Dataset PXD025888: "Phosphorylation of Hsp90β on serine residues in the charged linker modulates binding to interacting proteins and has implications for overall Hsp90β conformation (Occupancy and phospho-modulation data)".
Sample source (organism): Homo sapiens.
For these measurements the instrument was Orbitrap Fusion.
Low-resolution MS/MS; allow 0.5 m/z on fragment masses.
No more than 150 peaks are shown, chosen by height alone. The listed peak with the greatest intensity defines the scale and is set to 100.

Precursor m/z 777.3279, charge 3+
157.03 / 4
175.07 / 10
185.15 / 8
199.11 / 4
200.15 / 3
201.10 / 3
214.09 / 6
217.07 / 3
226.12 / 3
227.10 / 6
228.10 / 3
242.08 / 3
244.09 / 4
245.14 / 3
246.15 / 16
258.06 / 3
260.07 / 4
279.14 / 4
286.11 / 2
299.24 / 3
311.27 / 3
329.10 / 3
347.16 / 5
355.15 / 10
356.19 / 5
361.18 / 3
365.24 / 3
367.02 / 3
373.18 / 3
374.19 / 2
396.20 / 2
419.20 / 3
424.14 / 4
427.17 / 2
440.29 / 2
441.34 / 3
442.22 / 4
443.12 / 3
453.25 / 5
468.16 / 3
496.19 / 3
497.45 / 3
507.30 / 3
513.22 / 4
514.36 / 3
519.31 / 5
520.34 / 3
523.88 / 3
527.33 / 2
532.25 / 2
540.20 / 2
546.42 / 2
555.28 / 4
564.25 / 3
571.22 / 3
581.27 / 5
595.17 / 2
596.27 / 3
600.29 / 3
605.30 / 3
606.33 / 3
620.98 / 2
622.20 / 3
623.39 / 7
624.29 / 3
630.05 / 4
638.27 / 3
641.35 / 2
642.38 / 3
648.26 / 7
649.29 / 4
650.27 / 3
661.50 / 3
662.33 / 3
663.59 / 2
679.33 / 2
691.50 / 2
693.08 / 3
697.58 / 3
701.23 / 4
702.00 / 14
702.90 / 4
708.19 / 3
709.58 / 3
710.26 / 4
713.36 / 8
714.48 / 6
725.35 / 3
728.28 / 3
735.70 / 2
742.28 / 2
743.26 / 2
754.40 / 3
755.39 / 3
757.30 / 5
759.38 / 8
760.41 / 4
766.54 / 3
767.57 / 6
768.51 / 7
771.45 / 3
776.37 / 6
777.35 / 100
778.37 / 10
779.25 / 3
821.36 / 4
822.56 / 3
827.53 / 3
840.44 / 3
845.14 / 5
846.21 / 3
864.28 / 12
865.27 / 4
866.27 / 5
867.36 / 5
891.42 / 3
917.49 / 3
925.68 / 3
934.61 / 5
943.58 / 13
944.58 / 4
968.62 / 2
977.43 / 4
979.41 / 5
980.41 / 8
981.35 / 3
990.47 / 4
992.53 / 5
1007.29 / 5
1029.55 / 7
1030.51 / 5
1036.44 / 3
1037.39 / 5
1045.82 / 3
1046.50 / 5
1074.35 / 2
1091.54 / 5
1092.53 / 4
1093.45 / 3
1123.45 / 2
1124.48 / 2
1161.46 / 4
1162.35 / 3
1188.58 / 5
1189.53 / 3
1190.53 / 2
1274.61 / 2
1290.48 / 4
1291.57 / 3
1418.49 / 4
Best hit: SSGDPEQIKEDS[+79.9663]LSEESADAR, high, 95%
Modified residues: phosphorylation on S12; Molecular formula: C89H145N26O45P; Mass error: +1.0 ppm; Bonds covered: 8 of 20; Organism: Homo sapiens; Residues the ladder does not order: S1-D4, P5-Q7, I8-S12, S14-E15, S17-A18, A20-R21
Ions assigned: y2 246.15, y3 361.18, y5 519.31, y6 648.26, y8 864.28, y9 977.43, y17++ 992.53, b4 347.16, b7 701.23, y10-H3PO4 1046.50, y11-H3PO4 1161.46, b3-H2O 214.09, b4-H2O 329.10, b14-H2O++ 768.51, y1 or b2 175.07, y6 isotope 649.29, y8 isotope 865.27, y11-H3PO4 isotope 1162.35